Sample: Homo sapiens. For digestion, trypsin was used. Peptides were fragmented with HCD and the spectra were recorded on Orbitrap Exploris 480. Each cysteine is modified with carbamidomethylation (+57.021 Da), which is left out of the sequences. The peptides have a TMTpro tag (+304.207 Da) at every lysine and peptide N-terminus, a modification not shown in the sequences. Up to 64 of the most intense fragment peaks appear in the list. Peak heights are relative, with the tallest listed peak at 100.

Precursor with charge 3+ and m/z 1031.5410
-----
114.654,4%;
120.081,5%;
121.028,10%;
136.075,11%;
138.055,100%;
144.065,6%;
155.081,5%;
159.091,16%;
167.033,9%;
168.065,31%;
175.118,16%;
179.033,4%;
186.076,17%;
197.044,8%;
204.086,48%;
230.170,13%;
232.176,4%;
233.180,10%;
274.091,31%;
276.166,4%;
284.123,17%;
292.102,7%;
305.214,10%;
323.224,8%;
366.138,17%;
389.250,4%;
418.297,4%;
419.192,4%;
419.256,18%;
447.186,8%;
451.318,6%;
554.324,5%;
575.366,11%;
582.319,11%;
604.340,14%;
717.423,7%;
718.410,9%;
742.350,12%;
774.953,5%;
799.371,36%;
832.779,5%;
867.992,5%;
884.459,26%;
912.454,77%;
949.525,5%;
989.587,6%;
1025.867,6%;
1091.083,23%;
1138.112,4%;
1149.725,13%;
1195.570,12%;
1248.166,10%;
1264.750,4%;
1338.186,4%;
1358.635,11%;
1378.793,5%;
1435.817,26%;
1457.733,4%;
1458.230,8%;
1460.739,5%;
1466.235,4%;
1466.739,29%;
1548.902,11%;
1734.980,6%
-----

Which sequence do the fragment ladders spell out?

Precursor record: m/z 1031.5410 | charge 3+ | neutral mass 3091.601 Da.

Series: y; read from: C-terminus; start: water plus a proton (19.018):
y1 175.118: +156.100 = R
y2 276.166: +101.048 = T
y3 389.250: +113.084 = L/I
y5 604.340: +215.090 = maybe N + T, or Q + S; order not shown
y6 717.423: +113.083 = L/I
y7 1149.725: +432.302 = K(+304.21)
y8 1264.750: +115.025 = D
y9 1378.793: +114.043 = N
y10 1435.817: +57.024 = G
y11 1548.902: +113.085 = L/I
y12 1734.980: +186.078 = W
Last y ion to whole peptide (MH+): 1357.63 = an open gap

b ladder, read from the N-terminal end, beginning with a proton (1.007):
b1 419.256: +418.249 = N with the terminal +304.21
b2 582.319: +163.063 = Y
b3 742.350: +160.031 = C(+57.02)
b4 799.371: +57.021 = G
b5 912.454: +113.083 = L/I
b ion 1195.570: +283.116 = maybe P + W; order not shown
b ion 1358.635: +163.065 = Y

Putting the steps together: NYCGL[gap 283.116]YWLGNDKL[gap 215.090]LTR. This is not a full sequence. I and L are not distinguished.

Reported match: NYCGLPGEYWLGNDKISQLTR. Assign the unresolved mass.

283.116 = PGE (calculated 283.117)
215.090 = SQ (calculated 215.091)
Whole peptide: calculated 3091.605 Da, measured 3091.601.

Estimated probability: 0.99
Peak labels: 136.08 (imm Y), 155.08 (int(PG)), 159.09 (imm W), 175.12 (y1), 276.17 (y2), 284.12 (int(PGE)), 305.21 (intact tag), 389.25 (y3), 419.26 (b1), 447.19 (int(PGEY)), 554.32 (a2), 575.37 (y7^2+), 582.32 (b2), 604.34 (y5), 717.42 (y6), 718.41 (y10^2+), 742.35 (b3), 774.95 (y11^2+), 799.37 (b4), 867.99 (y12^2+), 884.46 (a5), 912.45 (b5), 949.53 (y13^2+), 1025.87 (p-NH3^3+), 1091.08 (y16^2+), 1149.73 (y7), 1195.57 (b8), 1264.75 (y8), 1358.64 (b9), 1378.79 (y9), 1435.82 (y10), 1548.90 (y11), 1734.98 (y12)